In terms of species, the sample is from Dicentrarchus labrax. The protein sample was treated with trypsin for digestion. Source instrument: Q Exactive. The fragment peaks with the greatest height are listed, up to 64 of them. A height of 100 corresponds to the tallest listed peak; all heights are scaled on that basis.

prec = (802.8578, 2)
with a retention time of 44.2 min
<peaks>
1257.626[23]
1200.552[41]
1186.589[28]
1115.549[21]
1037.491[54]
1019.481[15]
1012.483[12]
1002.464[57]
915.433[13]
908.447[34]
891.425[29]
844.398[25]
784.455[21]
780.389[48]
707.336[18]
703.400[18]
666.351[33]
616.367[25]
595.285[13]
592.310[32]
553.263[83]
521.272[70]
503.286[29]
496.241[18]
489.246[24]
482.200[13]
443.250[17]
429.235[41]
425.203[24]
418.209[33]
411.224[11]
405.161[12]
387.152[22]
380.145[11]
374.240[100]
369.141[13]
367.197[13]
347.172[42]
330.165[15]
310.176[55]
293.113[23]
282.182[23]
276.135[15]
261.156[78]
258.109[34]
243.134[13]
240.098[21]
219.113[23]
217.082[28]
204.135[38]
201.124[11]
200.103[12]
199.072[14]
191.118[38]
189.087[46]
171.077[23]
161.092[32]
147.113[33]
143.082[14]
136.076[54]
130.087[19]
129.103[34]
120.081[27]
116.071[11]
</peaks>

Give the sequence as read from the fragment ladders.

Precursor (2+) at m/z 802.8578: neutral mass 1603.701 Da.

y ladder from the C-terminus, baseline water + proton = 19.018:
y1 147.113: +128.095 = K
y2 310.176: +163.063 = Y
y3 425.203: +115.027 = D
y4 496.241: +71.038 = A
y5 553.263: +57.022 = G
y6 666.351: +113.088 = L/I
y7 780.389: +114.038 = N
y8 908.447: +128.058 = Q
y9 1037.491: +129.044 = E
y10 1200.552: +163.061 = Y
Remainder from the last y ion to MH+: 404.16 = an open gap

Starting from a proton (1.007), the b series reads from the N-terminus:
b2 189.087: +188.080 = a gap that could be G + M, or S + T
b4 405.161: +216.074 = a gap that could be D + T, or E + S

Sequence with mass gaps: [188.080 Da][216.074 Da]YEQNLGADYK. L is written for L/I.

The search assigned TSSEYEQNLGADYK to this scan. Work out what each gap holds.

Gap 188.080 -> TS (188.080)
Gap 216.074 -> SE (216.075)
Its calculated mass is 1603.700 Da, and the precursor gives 1603.701.

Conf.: 99%
Peak annotations:
553.263 y5
310.176 y2
1037.491 y9
136.076 imm. Y
780.389 y7
189.087 b2
1200.552 y10
129.103 y1-H2O
908.447 y8
258.109 b3-H2O
147.113 y1
666.351 y6
161.092 a2
891.425 y8-NH3
425.203 y3
171.077 b2-H2O
387.152 b4-H2O
130.087 y1-NH3
496.241 y4
1019.481 y9-H2O
405.161 b4
380.145 int SEY